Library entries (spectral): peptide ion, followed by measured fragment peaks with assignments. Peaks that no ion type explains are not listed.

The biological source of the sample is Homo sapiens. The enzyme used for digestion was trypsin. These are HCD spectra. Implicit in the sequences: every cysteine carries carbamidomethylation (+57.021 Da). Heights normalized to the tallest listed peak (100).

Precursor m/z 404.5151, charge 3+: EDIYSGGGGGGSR
102.056, 68 = a1; 136.076, 100 = imm(Y); 175.119, 60 = y1; 217.082, 35 = a2; 227.067, 14 = b2-H2O; 245.078, 35 = b2; 262.150, 16 = y2; 319.172, 19 = y3
376.195, 43 = y4; 433.217, 37 = y5; 547.264, 20 = y7; 691.308, 14 = y9
Estimated confidence: firm, 99%

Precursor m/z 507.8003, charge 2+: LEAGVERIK
102.055, 7 = imm(E); 129.103, 3 = y1-H2O; 147.113, 5 = y1; 215.139, 68 = a2; 243.134, 50 = b2; 314.174, 5 = b3; 371.194, 5 = b4; 416.301, 3 = y3
545.350, 9 = y4; 644.416, 8 = y5; 701.430, 41 = y6; 772.466, 100 = y7; 901.506, 33 = y8
Estimated confidence: firm, 99%

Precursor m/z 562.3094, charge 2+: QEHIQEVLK
110.071, 24 = imm(H); 129.102, 79 = y1-H2O; 130.086, 57 = y1-NH3; 147.113, 100 = y1; 240.098, 18 = b2-H2O; 242.150, 26 = internal IQ; 260.197, 39 = y2; 374.175, 19 = b6-H2O++
377.157, 21 = b3-H2O; 378.141, 38 = b3-NH3; 395.168, 18 = b3; 433.759, 20 = y7++; 491.225, 26 = b4-NH3; 508.252, 20 = b4; 553.305, 15 = parent-H2O++; 616.367, 19 = y5
619.283, 23 = b5-NH3; 729.452, 20 = y6; 747.344, 30 = b6-H2O; 748.327, 41 = b6-NH3; 765.353, 20 = b6; 846.408, 17 = b7-H2O; 847.396, 17 = b7-NH3; 866.512, 22 = y7
Estimated confidence: firm, 99%